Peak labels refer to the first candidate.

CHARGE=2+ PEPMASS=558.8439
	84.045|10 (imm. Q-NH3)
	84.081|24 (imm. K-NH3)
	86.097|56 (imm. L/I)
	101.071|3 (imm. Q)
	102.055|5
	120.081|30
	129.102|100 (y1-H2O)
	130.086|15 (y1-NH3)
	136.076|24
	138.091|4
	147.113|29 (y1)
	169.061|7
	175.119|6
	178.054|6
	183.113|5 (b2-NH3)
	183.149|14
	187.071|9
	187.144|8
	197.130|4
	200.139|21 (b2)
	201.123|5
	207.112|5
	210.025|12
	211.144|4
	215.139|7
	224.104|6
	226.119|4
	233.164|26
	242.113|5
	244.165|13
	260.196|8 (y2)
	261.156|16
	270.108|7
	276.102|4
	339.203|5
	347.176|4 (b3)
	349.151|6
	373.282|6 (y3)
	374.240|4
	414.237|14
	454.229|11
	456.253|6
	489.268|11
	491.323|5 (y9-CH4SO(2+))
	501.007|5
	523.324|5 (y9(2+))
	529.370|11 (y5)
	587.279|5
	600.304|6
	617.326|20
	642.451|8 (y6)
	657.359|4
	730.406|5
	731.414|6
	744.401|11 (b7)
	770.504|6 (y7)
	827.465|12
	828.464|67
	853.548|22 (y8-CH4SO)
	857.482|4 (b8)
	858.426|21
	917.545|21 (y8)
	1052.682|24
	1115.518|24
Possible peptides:
- AKM(+15.99)QLGVLLK (very strong, 99%)
Formula: C50H93N13O13S
Explained intensity: 44%
Cleavages seen: 8 of 9
Observed mass: 1115.673 Da
Residues the ladder does not order: G6-V7

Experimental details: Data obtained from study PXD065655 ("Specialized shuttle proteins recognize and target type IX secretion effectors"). The sample analysed here came from Flavobacterium johnsoniae. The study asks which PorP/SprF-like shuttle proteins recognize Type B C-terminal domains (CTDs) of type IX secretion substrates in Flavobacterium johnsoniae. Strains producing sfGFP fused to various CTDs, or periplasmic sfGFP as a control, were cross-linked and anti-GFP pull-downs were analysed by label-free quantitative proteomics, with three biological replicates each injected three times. The sample: strain: CJ1827 (streptomycin-resistant derivative of ATCC 17061); material: cell lysate; medium: Casitone Yeast Extract (CYE); extract: anti-GFP co-immunoprecipitation after DSSO cross-linking. The digest was prepared with trypsin. Mass spectrometer used: Q Exactive Plus. These are deconvoluted peaks, so an ion of higher charge, the precursor included, can appear at its 1+ m/z.